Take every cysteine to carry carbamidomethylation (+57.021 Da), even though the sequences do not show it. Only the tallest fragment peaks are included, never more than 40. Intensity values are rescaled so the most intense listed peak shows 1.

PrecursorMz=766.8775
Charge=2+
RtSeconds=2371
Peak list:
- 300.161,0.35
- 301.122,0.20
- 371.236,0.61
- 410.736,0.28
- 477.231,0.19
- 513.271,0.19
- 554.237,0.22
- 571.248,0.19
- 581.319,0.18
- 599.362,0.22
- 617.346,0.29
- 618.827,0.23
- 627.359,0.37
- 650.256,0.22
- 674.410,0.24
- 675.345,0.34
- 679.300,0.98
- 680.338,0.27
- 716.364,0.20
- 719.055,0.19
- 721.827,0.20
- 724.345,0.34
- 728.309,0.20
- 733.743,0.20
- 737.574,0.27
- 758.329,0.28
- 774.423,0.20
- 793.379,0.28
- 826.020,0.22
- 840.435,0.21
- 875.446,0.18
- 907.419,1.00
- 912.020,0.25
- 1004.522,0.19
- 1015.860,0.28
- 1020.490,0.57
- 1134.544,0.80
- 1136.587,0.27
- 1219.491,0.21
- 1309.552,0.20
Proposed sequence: ADLVNLDISDNSEK [90%]
Molecular formula: C63H105N17O27
Calculated mass: 1531.7366 Da
Precursor mass error: +2.5 ppm
Explained intensity: 36%
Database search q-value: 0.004
Peptide ends: one end was not made by the enzyme
Order not shown by the fragments: A1-L3, D7-I8, S9-D10, N11-K14
Peak labels: y4 = 477.231, y6 +SD = 679.300, y8 +DI = 907.419, y9 +L = 1020.490, y10 +N = 1134.544, b3 +ADL = 300.161, b5 +VN = 513.271, b7-NH3 = 724.345

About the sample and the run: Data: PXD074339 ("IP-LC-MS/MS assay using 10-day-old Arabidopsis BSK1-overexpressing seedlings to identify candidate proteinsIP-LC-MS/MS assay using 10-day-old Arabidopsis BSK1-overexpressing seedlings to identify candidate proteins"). The sample was prepared from Arabidopsis thaliana. Digestion of the proteins employed trypsin. The measurements used timsTOF Pro as the mass spectrometer and CID for fragmentation.